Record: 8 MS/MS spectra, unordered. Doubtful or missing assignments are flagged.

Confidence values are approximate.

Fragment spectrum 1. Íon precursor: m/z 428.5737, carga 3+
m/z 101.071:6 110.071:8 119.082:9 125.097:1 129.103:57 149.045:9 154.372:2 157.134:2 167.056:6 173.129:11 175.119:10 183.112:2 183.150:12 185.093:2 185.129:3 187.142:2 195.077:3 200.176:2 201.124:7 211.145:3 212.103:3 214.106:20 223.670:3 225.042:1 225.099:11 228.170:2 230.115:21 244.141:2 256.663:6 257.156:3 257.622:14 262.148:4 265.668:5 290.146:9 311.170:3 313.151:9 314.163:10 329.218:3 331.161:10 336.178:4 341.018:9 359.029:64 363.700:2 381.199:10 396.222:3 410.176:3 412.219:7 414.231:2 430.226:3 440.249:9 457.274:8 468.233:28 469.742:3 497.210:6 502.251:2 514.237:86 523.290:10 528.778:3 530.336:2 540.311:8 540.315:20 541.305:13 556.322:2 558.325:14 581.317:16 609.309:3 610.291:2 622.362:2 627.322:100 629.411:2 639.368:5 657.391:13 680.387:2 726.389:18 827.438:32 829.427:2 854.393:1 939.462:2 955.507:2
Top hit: KVTQTVLSHS[Formyl]R
P(correct): 80%
Runners-up: KVTQTVLS[Formyl]HSR (confidence 5%)
Neutral mass: 1282.699 Da
Assigned peaks (first sequence):
* 175.12 = y(1)
* 290.15 = y(2)
* 214.11 = y(3) 2+
* 514.24 = y(4)
* 257.62 = y(4) 2+
* 627.32 = y(5)
* 314.16 = y(5) 2+
* 726.39 = y(6)
* 363.70 = y(6) 2+
* 827.44 = y(7)
* 528.78 = y(9) 2+
* 228.17 = b(2)
* 329.22 = b(3)
* 457.27 = b(4)
* 558.33 = b(5)
* 657.39 = b(6)
* 410.18 = y(3)-NH3
* 497.21 = y(4)-NH3
* 609.31 = y(5)-H2O
* 610.29 = y(5)-NH3
* 469.74 = y(8)-NH3 2+
* 211.15 = b(2)-NH3
* 440.25 = b(4)-NH3
* 540.32 = b(5)-H2O
* 200.18 = a(2)
* 173.13 = internal VT-CO
* 183.11 = internal VT-H2O
* 201.12 = internal VT
* 212.10 = internal TQ-H2O
* 225.10 = internal SH
* 230.12 = internal TQ
* 313.15 = internal TQT-H2O
* 331.16 = internal TQT
* 430.23 = internal VTQT
* 101.07 = imm(Q)
* 110.07 = imm(H)

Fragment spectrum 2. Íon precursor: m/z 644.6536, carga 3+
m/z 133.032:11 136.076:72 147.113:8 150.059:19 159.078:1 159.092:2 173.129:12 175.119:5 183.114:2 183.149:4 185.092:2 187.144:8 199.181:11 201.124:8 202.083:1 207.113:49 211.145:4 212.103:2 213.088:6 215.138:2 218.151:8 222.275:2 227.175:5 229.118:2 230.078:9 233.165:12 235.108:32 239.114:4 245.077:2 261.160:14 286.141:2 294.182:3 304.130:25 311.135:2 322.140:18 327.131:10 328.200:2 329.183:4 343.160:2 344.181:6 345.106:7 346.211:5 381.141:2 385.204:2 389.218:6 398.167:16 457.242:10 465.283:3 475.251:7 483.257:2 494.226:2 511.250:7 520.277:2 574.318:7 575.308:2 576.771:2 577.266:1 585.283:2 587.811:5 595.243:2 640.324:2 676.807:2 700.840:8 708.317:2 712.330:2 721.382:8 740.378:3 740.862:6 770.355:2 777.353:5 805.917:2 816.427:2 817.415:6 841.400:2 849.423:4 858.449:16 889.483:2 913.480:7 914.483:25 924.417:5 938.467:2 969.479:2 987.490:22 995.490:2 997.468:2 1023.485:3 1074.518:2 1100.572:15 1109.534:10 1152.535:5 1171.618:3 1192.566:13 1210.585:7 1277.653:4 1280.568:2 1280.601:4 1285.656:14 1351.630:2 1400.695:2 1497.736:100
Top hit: YASLPDNAIEHFVEQAK
P(correct): 99%
Error: -1.8 ppm | Matched intensity: 65% | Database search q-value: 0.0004 | Neutral mass: 1930.939 Da | Residues the ladder does not order: Y1-A2
Assigned peaks:
* 147.11 = y(1)
* 218.15 = y(2)
* 346.21 = y(3)
* 475.25 = y(4)
* 574.32 = y(5)
* 721.38 = y(6)
* 858.45 = y(7)
* 987.49 = y(8)
* 1100.57 = y(9)
* 1171.62 = y(10)
* 1285.66 = y(11)
* 1400.70 = y(12)
* 700.84 = y(12) 2+
* 1497.74 = y(13)
* 805.92 = y(14) 2+
* 849.42 = y(15) 2+
* 235.11 = b(2)
* 322.14 = b(3)
* 1074.52 = b(10)
* 201.12 = y(2)-NH3
* 328.20 = y(3)-H2O
* 329.18 = y(3)-NH3
* 457.24 = y(4)-H2O
* 969.48 = y(8)-H2O
* 740.38 = y(13)-H2O 2+
* 740.86 = y(13)-NH3 2+
* 304.13 = b(3)-H2O
* 207.11 = a(2)
* 159.08 = internal AS
* 183.15 = internal LP-CO
* 185.09 = internal PD-CO
* 202.08 = internal DN-CO
* 211.15 = internal LP
* 213.09 = internal PD
* 229.12 = internal VE
* 230.08 = internal DN
* 327.13 = internal PDN
* 398.17 = internal PDNA
* 511.25 = internal PDNAI
* 136.08 = imm(Y)

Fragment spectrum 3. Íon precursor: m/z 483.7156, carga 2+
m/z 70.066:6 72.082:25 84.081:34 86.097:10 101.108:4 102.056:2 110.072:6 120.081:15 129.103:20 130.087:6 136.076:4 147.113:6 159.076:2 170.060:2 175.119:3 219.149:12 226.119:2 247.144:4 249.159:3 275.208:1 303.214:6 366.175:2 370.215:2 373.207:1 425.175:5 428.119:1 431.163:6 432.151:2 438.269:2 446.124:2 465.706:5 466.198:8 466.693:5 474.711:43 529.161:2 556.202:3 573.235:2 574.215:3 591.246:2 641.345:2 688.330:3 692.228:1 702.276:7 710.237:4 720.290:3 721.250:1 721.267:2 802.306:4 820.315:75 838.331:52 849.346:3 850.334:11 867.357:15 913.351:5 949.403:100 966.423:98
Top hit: VFEDYKK + a calcium ion in place of two protons (+37.947 Da) (site open)
P(correct): 90%
Neutral mass: 965.417 Da
Assigned peaks:
* 147.11 = y(1)
* 275.21 = y(2)
* 438.27 = y(3)
* 591.25 = y(4)
* 720.29 = y(5)
* 867.36 = y(6)
* 247.14 = b(2)
* 529.16 = b(4)
* 692.23 = b(5)
* 820.32 = b(6)
* 129.10 = y(1)-H2O
* 130.09 = y(1)-NH3
* 573.24 = y(4)-H2O
* 574.22 = y(4)-NH3
* 702.28 = y(5)-H2O
* 849.35 = y(6)-H2O
* 850.33 = y(6)-NH3
* 425.18 = y(6)-H2O 2+
* 802.31 = b(6)-H2O
* 219.15 = a(2)
* 474.71 = parent-H2O 2+
* 966.42 = parent
* 72.08 = imm(V)
* 84.08 = imm(K-NH3)
* 101.11 = imm(K)
* 102.06 = imm(E)
* 120.08 = imm(F)
* 136.08 = imm(Y)

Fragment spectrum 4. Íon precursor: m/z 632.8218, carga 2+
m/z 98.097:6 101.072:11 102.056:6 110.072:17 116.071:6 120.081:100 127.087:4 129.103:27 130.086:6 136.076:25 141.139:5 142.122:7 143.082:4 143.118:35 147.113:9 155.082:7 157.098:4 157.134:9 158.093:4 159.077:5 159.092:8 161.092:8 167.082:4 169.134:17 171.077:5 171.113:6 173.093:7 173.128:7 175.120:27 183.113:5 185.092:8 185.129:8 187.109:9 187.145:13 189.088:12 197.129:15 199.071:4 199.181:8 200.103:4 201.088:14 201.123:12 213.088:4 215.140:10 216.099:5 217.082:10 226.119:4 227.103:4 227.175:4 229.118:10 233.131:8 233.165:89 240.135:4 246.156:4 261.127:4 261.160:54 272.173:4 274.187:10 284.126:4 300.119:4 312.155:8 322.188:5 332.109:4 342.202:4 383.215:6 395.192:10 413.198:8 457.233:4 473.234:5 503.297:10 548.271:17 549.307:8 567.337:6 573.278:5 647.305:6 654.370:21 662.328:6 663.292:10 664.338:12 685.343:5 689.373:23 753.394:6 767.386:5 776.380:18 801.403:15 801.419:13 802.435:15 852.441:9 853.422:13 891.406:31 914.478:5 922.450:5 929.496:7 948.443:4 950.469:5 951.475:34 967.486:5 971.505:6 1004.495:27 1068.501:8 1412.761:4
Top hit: FLIDLDGTT[Formyl]NK
P(correct): 25%
Runners-up: FLIDLDGT[Formyl]TNK (confidence 20%)
Neutral mass: 1263.629 Da
Assigned peaks (first sequence):
* 147.11 = y(1)
* 548.27 = y(5)
* 663.29 = y(6)
* 776.38 = y(7)
* 891.41 = y(8)
* 261.16 = b(2)
* 1004.50 = b(9)
* 129.10 = y(1)-H2O
* 130.09 = y(1)-NH3
* 473.23 = y(4)-H2O
* 233.17 = a(2)
* 342.20 = internal LID
* 120.08 = imm(F)

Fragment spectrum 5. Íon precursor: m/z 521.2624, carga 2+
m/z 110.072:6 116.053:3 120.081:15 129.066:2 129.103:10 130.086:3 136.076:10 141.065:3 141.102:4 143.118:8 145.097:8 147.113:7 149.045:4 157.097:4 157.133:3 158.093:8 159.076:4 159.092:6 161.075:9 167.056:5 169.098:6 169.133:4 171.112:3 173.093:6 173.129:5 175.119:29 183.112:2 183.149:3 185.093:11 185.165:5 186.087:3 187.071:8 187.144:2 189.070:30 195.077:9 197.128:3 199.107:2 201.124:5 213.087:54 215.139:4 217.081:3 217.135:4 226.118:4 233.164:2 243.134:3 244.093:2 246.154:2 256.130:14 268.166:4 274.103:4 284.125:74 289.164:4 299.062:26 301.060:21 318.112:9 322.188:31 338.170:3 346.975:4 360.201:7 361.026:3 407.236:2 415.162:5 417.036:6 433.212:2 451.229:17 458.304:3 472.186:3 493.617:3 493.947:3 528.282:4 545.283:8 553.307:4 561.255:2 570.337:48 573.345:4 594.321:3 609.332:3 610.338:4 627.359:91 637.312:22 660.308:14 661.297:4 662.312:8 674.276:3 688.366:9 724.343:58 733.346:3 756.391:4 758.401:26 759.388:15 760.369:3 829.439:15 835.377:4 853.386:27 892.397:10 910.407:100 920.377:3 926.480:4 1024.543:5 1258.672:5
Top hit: [Formyl]-SPAMGPIANR
P(correct): 70%
Runners-up: S[Formyl]PAMGPIANR (confidence 15%)
Neutral mass: 1040.510 Da
Assigned peaks (first sequence):
* 175.12 = y(1)
* 289.16 = y(2)
* 360.20 = y(3)
* 570.34 = y(5)
* 627.36 = y(6)
* 758.40 = y(7)
* 829.44 = y(8)
* 213.09 = b(2)
* 284.13 = b(3)
* 415.16 = b(4)
* 472.19 = b(5)
* 158.09 = y(1)-NH3
* 553.31 = y(5)-NH3
* 610.34 = y(6)-NH3
* 195.08 = b(2)-H2O
* 185.09 = a(2)
* 256.13 = a(3)
* 268.17 = internal GPI

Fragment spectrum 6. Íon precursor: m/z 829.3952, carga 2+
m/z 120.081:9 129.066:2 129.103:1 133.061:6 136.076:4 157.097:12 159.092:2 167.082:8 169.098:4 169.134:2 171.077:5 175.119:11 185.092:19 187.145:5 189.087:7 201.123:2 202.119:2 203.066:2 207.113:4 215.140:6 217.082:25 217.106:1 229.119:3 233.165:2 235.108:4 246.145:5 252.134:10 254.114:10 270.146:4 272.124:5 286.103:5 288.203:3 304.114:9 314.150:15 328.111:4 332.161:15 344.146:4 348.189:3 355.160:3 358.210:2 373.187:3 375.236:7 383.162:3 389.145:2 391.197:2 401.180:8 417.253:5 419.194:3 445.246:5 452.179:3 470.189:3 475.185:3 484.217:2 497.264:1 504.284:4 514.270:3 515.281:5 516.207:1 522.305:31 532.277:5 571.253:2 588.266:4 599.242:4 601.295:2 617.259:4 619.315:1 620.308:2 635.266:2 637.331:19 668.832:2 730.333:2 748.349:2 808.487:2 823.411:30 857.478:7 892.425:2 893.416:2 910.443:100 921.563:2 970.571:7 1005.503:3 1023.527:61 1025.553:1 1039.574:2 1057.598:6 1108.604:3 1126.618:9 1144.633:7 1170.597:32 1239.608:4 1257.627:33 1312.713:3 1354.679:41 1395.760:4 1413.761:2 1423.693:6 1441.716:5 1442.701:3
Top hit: TDSPSFLSWDFSLR
P(correct): 99%
Error: -1.5 ppm | Matched intensity: 75% | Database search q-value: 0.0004 | Neutral mass: 1656.776 Da | Residues the ladder does not order: T1-D2
Assigned peaks:
* 175.12 = y(1)
* 288.20 = y(2)
* 375.24 = y(3)
* 522.31 = y(4)
* 637.33 = y(5)
* 823.41 = y(6)
* 910.44 = y(7)
* 1023.53 = y(8)
* 1170.60 = y(9)
* 1257.63 = y(10)
* 1354.68 = y(11)
* 1441.72 = y(12)
* 217.08 = b(2)
* 304.11 = b(3)
* 635.27 = b(6)
* 748.35 = b(7)
* 358.21 = y(3)-NH3
* 619.32 = y(5)-H2O
* 620.31 = y(5)-NH3
* 892.43 = y(7)-H2O
* 893.42 = y(7)-NH3
* 1239.61 = y(10)-H2O
* 668.83 = y(11)-H2O 2+
* 1423.69 = y(12)-H2O
* 286.10 = b(3)-H2O
* 470.19 = b(5)-H2O
* 617.26 = b(6)-H2O
* 189.09 = a(2)
* 157.10 = internal SP-CO
* 167.08 = internal SP-H2O
* 185.09 = internal SP
* 201.12 = internal LS
* 203.07 = internal DS
* 207.11 = internal SF-CO
* 235.11 = internal SF
* 254.11 = internal SPS-H2O
* 272.12 = internal SPS
* 314.15 = internal PSF-H2O
* 332.16 = internal PSF
* 389.15 = internal SWD
* 419.19 = internal SPSF
* 445.25 = internal PSFL
* 532.28 = internal PSFLS
* 120.08 = imm(F)
* 159.09 = imm(W)

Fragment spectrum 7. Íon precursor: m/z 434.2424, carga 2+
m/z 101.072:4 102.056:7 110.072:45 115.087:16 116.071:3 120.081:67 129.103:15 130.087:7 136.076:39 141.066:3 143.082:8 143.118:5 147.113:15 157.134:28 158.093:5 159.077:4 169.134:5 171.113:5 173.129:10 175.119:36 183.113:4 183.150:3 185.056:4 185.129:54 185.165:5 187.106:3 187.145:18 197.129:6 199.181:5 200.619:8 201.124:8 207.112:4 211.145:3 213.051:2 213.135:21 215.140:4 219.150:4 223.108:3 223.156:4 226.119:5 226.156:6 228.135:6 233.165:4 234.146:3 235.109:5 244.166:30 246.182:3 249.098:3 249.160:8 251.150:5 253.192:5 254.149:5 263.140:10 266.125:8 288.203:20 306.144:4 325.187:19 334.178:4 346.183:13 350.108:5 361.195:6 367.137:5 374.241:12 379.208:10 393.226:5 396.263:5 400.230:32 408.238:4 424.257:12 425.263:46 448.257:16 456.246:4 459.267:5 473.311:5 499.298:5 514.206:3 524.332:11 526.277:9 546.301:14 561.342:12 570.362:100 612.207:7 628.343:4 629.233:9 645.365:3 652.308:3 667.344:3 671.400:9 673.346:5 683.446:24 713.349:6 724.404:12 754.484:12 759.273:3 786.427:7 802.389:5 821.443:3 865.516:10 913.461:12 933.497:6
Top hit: AAYLGFPK at M+1
P(correct): 70%
Neutral mass: 866.470 Da (M+1 peak)
Assigned peaks:
* 147.11 = y(1)
* 244.17 = y(2)
* 448.26 = y(4)
* 561.34 = y(5)
* 724.40 = y(6)
* 143.08 = b(2)
* 306.14 = b(3)
* 129.10 = y(1)-H2O
* 130.09 = y(1)-NH3
* 226.16 = y(2)-H2O
* 115.09 = a(2)
* 334.18 = internal YLG
* 120.08 = imm(F)
* 136.08 = imm(Y)

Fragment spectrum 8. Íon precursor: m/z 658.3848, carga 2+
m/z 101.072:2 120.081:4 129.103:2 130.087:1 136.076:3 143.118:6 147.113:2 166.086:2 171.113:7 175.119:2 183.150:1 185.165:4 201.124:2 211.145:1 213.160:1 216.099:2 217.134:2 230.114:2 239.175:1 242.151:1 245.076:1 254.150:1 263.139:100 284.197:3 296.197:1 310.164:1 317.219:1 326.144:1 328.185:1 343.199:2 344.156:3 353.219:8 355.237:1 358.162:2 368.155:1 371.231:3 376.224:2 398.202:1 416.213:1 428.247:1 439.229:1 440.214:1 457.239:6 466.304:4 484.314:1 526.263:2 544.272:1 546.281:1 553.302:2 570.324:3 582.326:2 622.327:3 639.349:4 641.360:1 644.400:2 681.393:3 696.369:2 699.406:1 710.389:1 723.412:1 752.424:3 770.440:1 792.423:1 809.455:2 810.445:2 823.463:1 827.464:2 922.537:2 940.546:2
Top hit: AVISINTQLLPF
P(correct): 99%
Error: +0.2 ppm | Matched intensity: 76% | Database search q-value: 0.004 | Neutral mass: 1314.755 Da | Residues the ladder does not order: A1-V2, N6-T7
Assigned peaks:
* 166.09 = y(1)
* 263.14 = y(2)
* 376.22 = y(3)
* 171.11 = b(2)
* 284.20 = b(3)
* 371.23 = b(4)
* 484.31 = b(5)
* 699.41 = b(7)
* 827.46 = b(8)
* 940.55 = b(9)
* 353.22 = b(4)-H2O
* 466.30 = b(5)-H2O
* 681.39 = b(7)-H2O
* 809.46 = b(8)-H2O
* 810.45 = b(8)-NH3
* 922.54 = b(9)-H2O
* 143.12 = a(2)
* 183.15 = internal LP-CO
* 185.17 = internal VI-CO
* 201.12 = internal IS
* 211.15 = internal LP
* 213.16 = internal VI
* 216.10 = internal NT
* 230.11 = internal TQ
* 242.15 = internal QL
* 326.14 = internal NTQ-H2O
* 343.20 = internal TQL
* 344.16 = internal NTQ
* 355.24 = internal QLL
* 416.21 = internal SINT
* 457.24 = internal INTQ
* 101.07 = imm(Q)
* 120.08 = imm(F)

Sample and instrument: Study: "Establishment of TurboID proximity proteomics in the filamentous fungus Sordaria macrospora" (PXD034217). Species: Sordaria macrospora. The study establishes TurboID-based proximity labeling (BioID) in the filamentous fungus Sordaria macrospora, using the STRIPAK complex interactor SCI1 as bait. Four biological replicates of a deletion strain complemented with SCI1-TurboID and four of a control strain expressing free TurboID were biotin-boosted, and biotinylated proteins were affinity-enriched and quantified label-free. Digestion protease: trypsin. Spectra from Q Exactive HF. Charge deconvolution was applied to those fragments whose charge was readable.